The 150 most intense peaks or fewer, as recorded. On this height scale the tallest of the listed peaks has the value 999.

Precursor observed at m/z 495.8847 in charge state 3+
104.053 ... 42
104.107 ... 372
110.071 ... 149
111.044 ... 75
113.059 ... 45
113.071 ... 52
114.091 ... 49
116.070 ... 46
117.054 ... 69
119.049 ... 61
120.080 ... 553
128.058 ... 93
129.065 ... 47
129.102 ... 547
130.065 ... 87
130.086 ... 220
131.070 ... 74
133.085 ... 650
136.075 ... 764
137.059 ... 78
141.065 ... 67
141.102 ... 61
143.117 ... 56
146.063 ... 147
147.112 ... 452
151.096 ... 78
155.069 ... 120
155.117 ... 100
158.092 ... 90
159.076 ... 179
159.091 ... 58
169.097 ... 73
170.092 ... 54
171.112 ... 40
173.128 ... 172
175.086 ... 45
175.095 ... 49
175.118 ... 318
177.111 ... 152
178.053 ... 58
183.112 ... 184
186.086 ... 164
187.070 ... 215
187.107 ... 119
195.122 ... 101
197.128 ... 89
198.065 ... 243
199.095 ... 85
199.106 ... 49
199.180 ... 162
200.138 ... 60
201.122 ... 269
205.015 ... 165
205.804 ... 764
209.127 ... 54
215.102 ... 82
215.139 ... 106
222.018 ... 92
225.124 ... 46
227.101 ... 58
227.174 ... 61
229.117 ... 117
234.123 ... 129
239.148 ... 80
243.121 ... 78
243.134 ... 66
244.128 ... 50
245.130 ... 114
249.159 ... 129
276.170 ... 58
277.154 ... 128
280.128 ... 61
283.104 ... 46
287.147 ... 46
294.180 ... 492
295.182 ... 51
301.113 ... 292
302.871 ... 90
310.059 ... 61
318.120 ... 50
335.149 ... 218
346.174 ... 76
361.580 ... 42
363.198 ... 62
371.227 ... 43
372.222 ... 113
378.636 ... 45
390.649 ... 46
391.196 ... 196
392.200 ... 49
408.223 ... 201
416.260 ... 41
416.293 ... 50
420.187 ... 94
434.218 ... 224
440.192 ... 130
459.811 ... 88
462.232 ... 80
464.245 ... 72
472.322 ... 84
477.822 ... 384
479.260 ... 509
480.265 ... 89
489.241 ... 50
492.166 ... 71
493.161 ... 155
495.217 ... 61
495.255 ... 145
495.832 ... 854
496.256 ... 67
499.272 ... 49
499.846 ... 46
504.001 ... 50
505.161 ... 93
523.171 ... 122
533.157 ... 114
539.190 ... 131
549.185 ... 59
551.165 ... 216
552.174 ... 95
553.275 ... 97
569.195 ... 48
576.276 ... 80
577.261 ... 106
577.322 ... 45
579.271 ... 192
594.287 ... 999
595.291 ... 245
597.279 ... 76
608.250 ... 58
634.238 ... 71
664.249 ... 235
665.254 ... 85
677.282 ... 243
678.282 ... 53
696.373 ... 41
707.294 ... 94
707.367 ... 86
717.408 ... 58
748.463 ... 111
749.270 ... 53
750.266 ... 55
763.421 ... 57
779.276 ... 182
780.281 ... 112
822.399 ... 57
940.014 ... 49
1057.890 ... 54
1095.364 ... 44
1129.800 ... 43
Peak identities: 147.11 (y1+) | 294.18 (y2+) | 408.22 (y3+) | 479.26 (y4+) | 594.29 (y5+) | 707.37 (y6+) | 822.40 (y7+) | 201.12 (b2+) | 551.17 (b5+) | 664.25 (b6+) | 779.28 (b7+) | 129.10 (y1-H2O+) | 130.09 (y1-NH3+) | 276.17 (y2-H2O+) | 277.15 (y2-NH3+) | 391.20 (y3-NH3+) | 462.23 (y4-NH3+) | 576.28 (y5-H2O+) | 577.26 (y5-NH3+) | 183.11 (b2-H2O+) | 533.16 (b5-H2O+) | 173.13 (a2+) | 523.17 (a5+) | 301.11 (internal DAN) | 120.08 (immonium F) | 295.18 (y2+ isotope) | 392.20 (y3-NH3+ isotope) | 480.27 (y4+ isotope) | 595.29 (y5+ isotope) | 665.25 (b6+ isotope) | 780.28 (b7+ isotope)
Putative peptide: LSAPELDIDANFK, carrying an iron(III) ion in place of three protons (+52.911 Da) at an undetermined site
Conf.: probable
Protein match: Titin (Ttn, A2ASS6)
Observed mass: 1484.632 Da

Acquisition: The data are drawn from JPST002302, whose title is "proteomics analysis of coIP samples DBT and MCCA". The biological source of the sample is Mus musculus. Proteolysis was carried out with trypsin. Spectra from Q Exactive, fragmentation method HCD.